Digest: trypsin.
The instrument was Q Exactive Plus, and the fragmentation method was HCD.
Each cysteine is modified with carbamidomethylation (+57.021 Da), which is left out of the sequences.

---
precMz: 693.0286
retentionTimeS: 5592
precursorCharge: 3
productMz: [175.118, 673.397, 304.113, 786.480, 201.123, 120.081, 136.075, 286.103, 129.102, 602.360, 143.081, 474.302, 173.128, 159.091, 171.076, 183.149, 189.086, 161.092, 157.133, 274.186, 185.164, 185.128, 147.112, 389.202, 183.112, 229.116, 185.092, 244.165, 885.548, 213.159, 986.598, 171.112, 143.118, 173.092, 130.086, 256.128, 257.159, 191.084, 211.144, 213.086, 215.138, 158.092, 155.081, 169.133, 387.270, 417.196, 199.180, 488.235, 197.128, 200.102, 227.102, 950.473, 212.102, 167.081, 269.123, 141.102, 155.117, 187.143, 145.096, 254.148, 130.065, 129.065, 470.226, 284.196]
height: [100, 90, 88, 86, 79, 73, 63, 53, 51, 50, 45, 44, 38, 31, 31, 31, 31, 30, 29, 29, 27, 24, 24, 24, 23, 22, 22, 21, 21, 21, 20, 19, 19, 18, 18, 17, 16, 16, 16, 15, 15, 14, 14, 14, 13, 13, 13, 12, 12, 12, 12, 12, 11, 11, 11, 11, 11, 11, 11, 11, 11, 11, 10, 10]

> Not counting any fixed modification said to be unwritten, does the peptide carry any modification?
None.

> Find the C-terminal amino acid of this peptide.
R, that is, arginine.

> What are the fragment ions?
y1 +R (175.118); y2 +V (274.186); y3 +I (387.270); y4 +S (474.302); y5 +Q (602.360); y6 +A (673.397); y7 +L (786.480); y8 +V (885.548); y9 +T (986.598); b2 +TS (189.086); b3 +D (304.113); b4 +I (417.196); b5 +A (488.235); y1-NH3 (158.092); y2-NH3 (257.159); b2-H2O (171.076); b3-H2O (286.103); b5-H2O (470.226); a2 (161.092); a4 (389.202); int AG (129.065); int TA-CO (145.096); int TA-H2O (155.081); int IA-CO (157.133); int TA (173.092); int TV-CO (173.128); int TV-H2O (183.112); int IA (185.128); int VL-CO (185.164); int AQ (200.102); int TV (201.123); int VL (213.159); int DI (229.116); int VLA (284.196)

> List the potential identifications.
TSDIAGDGTTTATVLAQSIVR
Conf.: confident, 99%

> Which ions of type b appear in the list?
b2, b3, b4 and b5.

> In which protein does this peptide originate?
Chaperonin GroEL (groEL, A0A5S4F9R0, Candidatus Accumulibacter), residues 81 to 101.

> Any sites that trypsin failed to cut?
No missed cleavages.

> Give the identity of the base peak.
The peak at m/z 175.118 is assigned to y1, which represents the last residue (R), charge 1+.